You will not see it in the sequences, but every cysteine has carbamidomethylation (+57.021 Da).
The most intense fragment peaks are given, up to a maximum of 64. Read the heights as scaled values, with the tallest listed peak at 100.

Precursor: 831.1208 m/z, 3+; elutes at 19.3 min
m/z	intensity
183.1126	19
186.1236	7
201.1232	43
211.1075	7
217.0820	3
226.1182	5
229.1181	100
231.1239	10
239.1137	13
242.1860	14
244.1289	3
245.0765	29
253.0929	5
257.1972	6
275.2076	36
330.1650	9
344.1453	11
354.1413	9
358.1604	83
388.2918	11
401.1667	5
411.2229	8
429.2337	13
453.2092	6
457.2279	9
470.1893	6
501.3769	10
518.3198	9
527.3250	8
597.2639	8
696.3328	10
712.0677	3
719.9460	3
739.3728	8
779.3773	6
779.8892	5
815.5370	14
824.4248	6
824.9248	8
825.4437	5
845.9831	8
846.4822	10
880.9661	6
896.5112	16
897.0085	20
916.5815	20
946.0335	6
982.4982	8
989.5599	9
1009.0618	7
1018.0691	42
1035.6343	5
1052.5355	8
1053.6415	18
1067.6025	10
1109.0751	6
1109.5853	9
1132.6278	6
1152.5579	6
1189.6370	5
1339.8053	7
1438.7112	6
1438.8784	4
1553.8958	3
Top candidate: LDEVGSVTHDVTGKHTGASVLLKK, very strong
Monoisotopic mass: 2490.3442 Da
Precursor error: -1.5 ppm
Explained intensity: 86%
Cleavages seen: 17 of 23
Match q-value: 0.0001
From protein: Small ribosomal subunit protein uS5 (rpsE, C7GCY7)
Protein positions: 78-101
Taxon: Roseburia intestinalis
Measured neutral mass: 2490.341 Da
Residues whose order the peaks leave open: T12-K14, G17-V20
Annotation:
b2: 229.1181
b3: 358.1604
a2: 201.1232
y20²⁺: 1018.0691
y2: 275.2076
int. DE: 245.0765
y9: 916.5815
y17²⁺ iso1: 897.0085
y10: 1053.6415
y17²⁺: 896.5112
y8: 815.5370
int. LK: 242.1860
a4: 429.2337
int. TH: 239.1137
y3: 388.2918
int. DEV: 344.1453
y21²⁺: 1067.6025
y4: 501.3769
y16²⁺ iso1: 846.4822
b22²⁺ iso1: 1109.5853
y19²⁺: 989.5599
a3: 330.1650
y10-H2O²⁺: 518.3198
int. THD: 354.1413
b4: 457.2279
y16²⁺: 845.9831
y10²⁺: 527.3250
b21²⁺: 1052.5355
b2-H2O: 211.1075
y13: 1339.8053
int. GK: 186.1236
y20-H2O²⁺: 1009.0618
b14: 1438.7112
b11: 1152.5579
y18²⁺: 946.0335
y2-H2O: 257.1972
int. VTHD: 453.2092
b22²⁺: 1109.0751
int. VGS-H2O: 226.1182
parent-NH3³⁺: 825.4437
int. HD: 253.0929
int. DEVG: 401.1667
y23²⁺: 1189.6370
y10-H2O: 1035.6343
y14: 1438.8784
y15: 1553.8958
int. VGS: 244.1289
int. DE-CO: 217.0820
y21³⁺: 712.0677
y14²⁺: 719.9460

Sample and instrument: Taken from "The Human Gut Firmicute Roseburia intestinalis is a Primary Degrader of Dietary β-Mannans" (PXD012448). Sample organism: Roseburia intestinalis L1-82. Conditions of this sample: strain: L1-82; genome: PRJNA30005; medium: YCFA with 0.5% glucose; time: mid-exponential phase. Proteins were proteolysed with trypsin. MS/MS on Q Exactive, fragmentation by HCD.